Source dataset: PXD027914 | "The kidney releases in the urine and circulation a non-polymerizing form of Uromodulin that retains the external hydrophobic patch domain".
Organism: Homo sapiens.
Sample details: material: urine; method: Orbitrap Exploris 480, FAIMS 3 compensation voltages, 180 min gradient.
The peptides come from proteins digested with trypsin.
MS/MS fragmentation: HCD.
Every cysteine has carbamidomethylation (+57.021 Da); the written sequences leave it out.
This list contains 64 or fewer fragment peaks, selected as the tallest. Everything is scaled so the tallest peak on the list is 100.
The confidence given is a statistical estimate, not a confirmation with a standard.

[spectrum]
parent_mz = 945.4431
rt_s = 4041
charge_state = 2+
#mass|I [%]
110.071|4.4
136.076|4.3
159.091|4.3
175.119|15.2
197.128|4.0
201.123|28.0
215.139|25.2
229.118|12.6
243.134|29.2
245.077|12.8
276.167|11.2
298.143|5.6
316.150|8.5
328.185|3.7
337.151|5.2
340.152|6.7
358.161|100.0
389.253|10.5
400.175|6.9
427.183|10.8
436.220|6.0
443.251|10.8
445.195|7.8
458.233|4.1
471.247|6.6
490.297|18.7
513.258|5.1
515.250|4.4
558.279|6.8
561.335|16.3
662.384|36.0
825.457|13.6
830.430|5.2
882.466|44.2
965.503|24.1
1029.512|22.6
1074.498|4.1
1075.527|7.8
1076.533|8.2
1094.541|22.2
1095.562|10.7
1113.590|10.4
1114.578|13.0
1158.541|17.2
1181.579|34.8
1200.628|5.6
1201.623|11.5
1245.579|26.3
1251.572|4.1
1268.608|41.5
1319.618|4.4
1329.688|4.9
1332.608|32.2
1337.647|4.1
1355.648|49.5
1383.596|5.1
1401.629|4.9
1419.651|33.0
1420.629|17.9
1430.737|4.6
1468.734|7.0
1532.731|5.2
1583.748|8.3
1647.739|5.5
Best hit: LEN(deam)LSSSEM(ox)GYTATLTR
Match probability: 99%
Modifications: deamidation on N3 and oxidation on M9 | Chemical formula: C78H128N20O32S | Theoretical neutral mass: 1888.8724 Da | Share of listed intensity explained: 81% | Backbone bonds with an ion: 15 of 16 | Species: Homo sapiens | Order not shown by the fragments: L1-E2
Ions assigned:
175.119,y1
276.167,y2
389.253,y3
490.297,y4
561.335,y5
662.384,y6
825.457,y7
882.466,y8
1029.512,y9
515.250,y9^2
1158.541,y10
1245.579,y11
1332.608,y12
1419.651,y13
1532.731,y14
1647.739,y15
243.134,b2
358.161,b3
471.247,b4
558.279,b5
965.503,y9-CH4SO
1094.541,y10-CH4SO
1181.579,y11-CH4SO
1268.608,y12-CH4SO
1355.648,y13-CH4SO
1401.629,y13-H2O
1468.734,y14-CH4SO
1583.748,y15-CH4SO
340.152,b3-H2O
215.139,a2
443.251,a4
201.123,int. LS
229.118,int. N(deam)L
245.077,int. EN(deam)
316.150,int. N(deam)LS
445.195,int. EN(deam)LS
136.076,immonium Y